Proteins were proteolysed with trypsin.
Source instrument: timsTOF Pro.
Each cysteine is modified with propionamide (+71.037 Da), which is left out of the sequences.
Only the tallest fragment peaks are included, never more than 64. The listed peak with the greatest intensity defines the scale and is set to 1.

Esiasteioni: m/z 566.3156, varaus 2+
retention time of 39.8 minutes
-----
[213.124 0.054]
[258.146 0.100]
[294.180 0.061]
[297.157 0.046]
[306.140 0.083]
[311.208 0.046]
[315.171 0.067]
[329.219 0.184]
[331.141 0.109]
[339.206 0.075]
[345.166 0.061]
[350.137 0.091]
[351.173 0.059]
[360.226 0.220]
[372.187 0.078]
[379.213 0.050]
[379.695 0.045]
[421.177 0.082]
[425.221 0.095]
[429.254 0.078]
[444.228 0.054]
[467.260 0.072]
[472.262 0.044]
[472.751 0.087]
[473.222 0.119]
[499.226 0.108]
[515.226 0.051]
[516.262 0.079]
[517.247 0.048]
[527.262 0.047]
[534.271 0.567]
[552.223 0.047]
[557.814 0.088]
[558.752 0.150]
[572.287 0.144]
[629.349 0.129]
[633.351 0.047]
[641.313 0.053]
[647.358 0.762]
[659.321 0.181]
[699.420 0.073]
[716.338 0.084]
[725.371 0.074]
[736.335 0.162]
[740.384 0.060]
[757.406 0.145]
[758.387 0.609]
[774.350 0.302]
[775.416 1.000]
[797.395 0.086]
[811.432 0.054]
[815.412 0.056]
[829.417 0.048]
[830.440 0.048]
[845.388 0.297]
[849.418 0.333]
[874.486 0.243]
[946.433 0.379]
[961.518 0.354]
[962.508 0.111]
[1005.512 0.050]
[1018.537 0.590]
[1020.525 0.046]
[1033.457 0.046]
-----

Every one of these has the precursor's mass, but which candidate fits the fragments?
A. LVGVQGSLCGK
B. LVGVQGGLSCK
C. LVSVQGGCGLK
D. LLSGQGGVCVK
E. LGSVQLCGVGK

E, namely LGSVQLCGVGK.

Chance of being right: 99%
Fragment assignments: {"y(4)": 360.226, "y(5)": 534.271, "y(6)": 647.358, "y(7)": 775.416, "y(8)": 874.486, "y(9)": 961.518, "y(10)": 1018.537, "b(3)": 258.146, "b(8)": 829.417, "y(5)-NH3": 517.247, "y(7)-NH3": 758.387, "y(7)-NH3++": 379.695, "y(9)-H2O++": 472.262, "y(9)-NH3++": 472.751, "b(4)-H2O": 339.206, "b(5)-H2O": 467.260, "int. GSVQ": 372.187, "int. LCGV": 444.228, "int. QLCG": 473.222}